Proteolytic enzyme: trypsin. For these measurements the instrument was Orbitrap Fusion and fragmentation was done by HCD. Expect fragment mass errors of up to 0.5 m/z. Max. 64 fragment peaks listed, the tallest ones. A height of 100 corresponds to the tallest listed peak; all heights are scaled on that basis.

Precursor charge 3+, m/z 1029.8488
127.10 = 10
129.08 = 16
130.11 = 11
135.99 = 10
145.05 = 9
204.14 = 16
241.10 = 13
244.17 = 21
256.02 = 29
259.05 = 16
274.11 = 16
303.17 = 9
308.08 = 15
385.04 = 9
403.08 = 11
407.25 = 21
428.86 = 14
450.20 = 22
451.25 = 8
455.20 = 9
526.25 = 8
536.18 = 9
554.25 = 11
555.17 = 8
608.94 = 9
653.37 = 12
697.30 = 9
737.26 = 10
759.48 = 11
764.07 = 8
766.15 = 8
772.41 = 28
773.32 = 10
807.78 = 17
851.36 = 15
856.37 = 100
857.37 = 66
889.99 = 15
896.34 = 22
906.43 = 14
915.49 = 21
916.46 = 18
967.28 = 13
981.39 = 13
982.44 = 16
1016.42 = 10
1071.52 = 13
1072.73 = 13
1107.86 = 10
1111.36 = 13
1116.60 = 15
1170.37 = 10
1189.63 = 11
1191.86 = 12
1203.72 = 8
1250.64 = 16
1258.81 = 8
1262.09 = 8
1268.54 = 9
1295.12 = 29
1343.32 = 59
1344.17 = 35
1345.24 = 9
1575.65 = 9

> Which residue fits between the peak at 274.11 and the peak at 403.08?
A residue mass of 129.04, that of glutamate (E), matches the observed gap of 128.97.

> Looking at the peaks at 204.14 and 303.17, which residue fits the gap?
Observed 99.03, residue mass 99.07, matched to valine (V).

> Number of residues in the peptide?
The peptide is 29 residues long.

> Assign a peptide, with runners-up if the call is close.
1. GSEEPPIFLEIHYSGSSDASQPPLVFVGK [99%]

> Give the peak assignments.
* 127.10 = b2-H2O
* 129.08 = y1-H2O
* 135.99 = Imm-Y
* 145.05 = b2
* 204.14 = y2
* 256.02 = b3-H2O
* 274.11 = b3
* 303.17 = y3
* 385.04 = b4-H2O
* 403.08 = b4
* 428.86 = y8++
* 450.20 = y4
* 451.25 = y4 M+1
* 759.48 = y7
* 856.37 = y8
* 1071.52 = y10 or a10
* 1189.63 = y22++
* 1295.12 = y24++
* 1343.32 = y25++
* 1575.65 = y16

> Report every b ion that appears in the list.
b2, b3 and b4.